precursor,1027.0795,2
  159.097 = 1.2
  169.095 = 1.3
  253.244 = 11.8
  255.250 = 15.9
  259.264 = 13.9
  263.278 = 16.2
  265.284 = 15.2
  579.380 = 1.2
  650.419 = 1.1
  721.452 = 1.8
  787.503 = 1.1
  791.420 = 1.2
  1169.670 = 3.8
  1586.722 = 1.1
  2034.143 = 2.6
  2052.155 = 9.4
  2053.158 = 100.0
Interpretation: (+304.21)-TAAQDLWELAAQK(+304.21) [high]
Modifications: a TMTpro tag on the N-terminus and a TMTpro tag on K13; Matched intensity: 53%; Backbone bonds with an ion: 4 of 12; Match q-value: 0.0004; Protein: Biliverdin reductase A (Blvra, A0A8C2QCP6); Location: 104-116; Residues the ladder does not order: T1-D5, L6-L9, Q12-K13
Fragment assignments: y2 = 579.38, y3 = 650.42, y4 = 721.45, b5 = 791.42, precursor = 2053.16

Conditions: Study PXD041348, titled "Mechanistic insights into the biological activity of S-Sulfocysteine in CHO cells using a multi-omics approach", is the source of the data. Sampled organism(s): Cricetulus griseus. Experimental condition: run type: fraction series; strain: CHO-K1 GS; material: cells; extract: tryptic peptides, high pH reversed-phase fraction; fraction: fraction 3. Protease: trypsin. Run on timsTOF Pro.